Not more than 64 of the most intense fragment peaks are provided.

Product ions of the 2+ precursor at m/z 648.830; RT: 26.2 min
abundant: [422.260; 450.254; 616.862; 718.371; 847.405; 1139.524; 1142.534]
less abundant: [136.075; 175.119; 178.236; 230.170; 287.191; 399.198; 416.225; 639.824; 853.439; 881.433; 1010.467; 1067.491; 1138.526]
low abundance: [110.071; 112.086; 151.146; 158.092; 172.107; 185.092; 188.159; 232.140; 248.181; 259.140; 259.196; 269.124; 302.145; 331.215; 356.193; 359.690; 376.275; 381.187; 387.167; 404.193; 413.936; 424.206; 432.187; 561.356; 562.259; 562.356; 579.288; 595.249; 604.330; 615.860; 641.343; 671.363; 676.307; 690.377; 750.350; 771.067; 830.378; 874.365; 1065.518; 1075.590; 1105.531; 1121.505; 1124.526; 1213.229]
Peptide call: [TMT6plex]-GYPGNYPSGR
Estimated confidence: 99%
Next best: none close
Modified residues: a TMT 6/10/11-plex tag on the N-terminus
Chemical formula: C55[13C]4H86N15[15N]O17
Theoretical neutral mass: 1295.6461 Da
Explained intensity: 62%
Bond coverage: 8 of 9
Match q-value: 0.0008
Protein match: Cubilin (CUBN, A0ABI7YTC7)
Observed mass: 1295.645 Da
Specificity: one end was not made by the enzyme
Order taken from the database: P7-S8
Peaks accounted for:
112.086,imm(R-NH3)
136.075,imm(Y)
158.092,y1-NH3
175.119,y1
185.092,internal PS
230.170,cleaved tag
232.140,y2
259.196,a1
269.124,internal PGN
287.191,b1
302.145,y3-NH3
399.198,y4-NH3
416.225,y4
422.260,a2
424.206,y8²⁺
432.187,internal YPGN
450.254,b2
562.259,y5-NH3
579.288,y5
604.330,b4
639.824,prec-H2O²⁺
676.307,y6-NH3
690.377,a5
718.371,b5
750.350,y7
830.378,y8-NH3
847.405,y8
853.439,a6
881.433,b6
1010.467,y9
1065.518,b8

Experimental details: Sample: Felis catus. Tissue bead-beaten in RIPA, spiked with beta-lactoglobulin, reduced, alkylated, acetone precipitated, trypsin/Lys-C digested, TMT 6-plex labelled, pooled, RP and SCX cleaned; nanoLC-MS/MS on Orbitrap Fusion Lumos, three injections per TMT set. Conditions of this sample: material: kidney cortex. The digestion used trypsin. The spectra were recorded on Orbitrap Fusion Lumos.